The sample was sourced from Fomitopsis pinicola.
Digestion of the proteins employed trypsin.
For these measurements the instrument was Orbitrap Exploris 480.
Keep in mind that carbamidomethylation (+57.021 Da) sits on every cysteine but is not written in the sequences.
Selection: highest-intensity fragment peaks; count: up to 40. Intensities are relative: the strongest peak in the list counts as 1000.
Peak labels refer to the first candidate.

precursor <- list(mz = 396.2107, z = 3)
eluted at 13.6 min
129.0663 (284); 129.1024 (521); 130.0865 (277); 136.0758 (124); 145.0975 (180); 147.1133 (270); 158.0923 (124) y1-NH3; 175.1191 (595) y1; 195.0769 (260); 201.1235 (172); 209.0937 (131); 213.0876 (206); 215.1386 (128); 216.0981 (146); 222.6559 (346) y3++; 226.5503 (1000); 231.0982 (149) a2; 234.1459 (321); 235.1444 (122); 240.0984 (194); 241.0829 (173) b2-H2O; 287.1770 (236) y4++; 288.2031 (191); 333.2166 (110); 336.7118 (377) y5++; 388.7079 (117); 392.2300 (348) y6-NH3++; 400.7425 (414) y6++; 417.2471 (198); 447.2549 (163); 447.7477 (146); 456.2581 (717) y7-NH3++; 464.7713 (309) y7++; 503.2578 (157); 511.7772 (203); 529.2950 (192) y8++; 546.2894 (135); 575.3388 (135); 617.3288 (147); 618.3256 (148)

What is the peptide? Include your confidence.
EEQQVEIRR
Match confidence: 0.99
Competing matches: -

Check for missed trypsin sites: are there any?
1, C-terminal to R8.